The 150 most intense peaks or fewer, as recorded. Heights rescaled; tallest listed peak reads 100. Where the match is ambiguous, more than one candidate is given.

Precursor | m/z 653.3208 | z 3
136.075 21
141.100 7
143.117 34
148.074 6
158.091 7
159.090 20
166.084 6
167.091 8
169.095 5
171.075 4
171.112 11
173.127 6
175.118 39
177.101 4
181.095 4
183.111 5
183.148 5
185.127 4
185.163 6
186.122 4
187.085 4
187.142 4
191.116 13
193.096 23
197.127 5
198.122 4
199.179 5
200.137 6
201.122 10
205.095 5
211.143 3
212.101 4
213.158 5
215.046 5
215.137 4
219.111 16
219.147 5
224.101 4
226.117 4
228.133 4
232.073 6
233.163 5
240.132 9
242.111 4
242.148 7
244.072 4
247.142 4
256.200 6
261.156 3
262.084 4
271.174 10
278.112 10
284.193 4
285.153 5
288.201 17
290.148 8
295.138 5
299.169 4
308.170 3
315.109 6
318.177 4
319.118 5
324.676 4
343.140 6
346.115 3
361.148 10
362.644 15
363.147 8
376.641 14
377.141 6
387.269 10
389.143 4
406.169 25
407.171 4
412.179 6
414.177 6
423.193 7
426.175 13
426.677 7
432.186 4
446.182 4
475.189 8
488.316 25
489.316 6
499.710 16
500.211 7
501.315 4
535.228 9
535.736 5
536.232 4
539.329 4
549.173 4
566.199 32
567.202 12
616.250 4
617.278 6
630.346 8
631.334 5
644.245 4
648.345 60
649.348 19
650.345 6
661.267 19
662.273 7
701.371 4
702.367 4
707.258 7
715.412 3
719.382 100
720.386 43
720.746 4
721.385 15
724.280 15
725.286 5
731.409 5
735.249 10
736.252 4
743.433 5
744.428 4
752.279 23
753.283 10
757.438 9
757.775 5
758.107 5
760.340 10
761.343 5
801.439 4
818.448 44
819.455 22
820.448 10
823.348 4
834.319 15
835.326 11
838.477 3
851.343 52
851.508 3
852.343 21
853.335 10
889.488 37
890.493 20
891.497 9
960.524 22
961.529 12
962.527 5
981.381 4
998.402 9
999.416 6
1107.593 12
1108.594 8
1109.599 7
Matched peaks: y(1) (175.118), y(2) (288.201), y(3) (387.269), y(4) (488.316), y(5) (648.345), y(5) 2+ (324.676), y(6) (719.382), y(7) (818.448), y(8) (889.488), y(9) (960.524), y(10) (1107.593), b(2) (278.112), b(3) (406.169), b(4) (566.199), b(5) (752.279), b(6) (851.343), y(1)-NH3 (158.091), y(2)-NH3 (271.174), y(6)-H2O (701.371), b(3)-NH3 (389.143), b(4)-NH3 (549.173), b(5)-NH3 (735.249), b(6)-NH3 (834.319), b(7)-NH3 (981.381), a(1) (193.096), a(5) (724.280), a(6) (823.348), internal-AV-CO (143.117), internal-AV (171.112), internal-TV-CO (173.127), internal-TV-H2O (183.111), internal-VL-CO (185.163), internal-FA-CO (191.116), internal-TV (201.122), internal-VL (213.158), internal-FA (219.111), internal-VF-CO (219.147), internal-AC[+57.0215] (232.073), internal-AAV (242.148), internal-C[+57.0215]T-H2O (244.072), internal-VF (247.142), internal-C[+57.0215]T (262.084), internal-FAA (290.148), internal-VFA (318.177), internal-GQC[+57.0215] (346.115), internal-VAC[+57.0215]T (432.186), internal-C[+57.0215]WV (446.182), imm. Y (136.075), imm. W (159.090), b(3) M+1 (407.171), y(4) M+1 (489.316), b(4) M+1 (567.202), y(5) M+1 (649.348), y(6) M+1 (720.386), y(6) M+2 (721.385), a(5) M+1 (725.286), b(5)-NH3 M+1 (736.252), b(5) M+1 (753.283), y(7) M+1 (819.455), b(6)-NH3 M+1 (835.326), b(6) M+1 (852.343), y(8) M+1 (890.493), y(8) M+2 (891.497), y(9) M+1 (961.529), y(9) M+2 (962.527), y(10) M+1 (1108.594), y(10) M+2 (1109.599)
Peptide: [+57.0215]-YGQC[+57.0215]WVFAAVAC[+57.0215]TVLR - less likely, 35%

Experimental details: Experimental condition: genotype: wild type. Enzyme used for proteolysis: trypsin. Spectra were acquired by HCD fragmentation.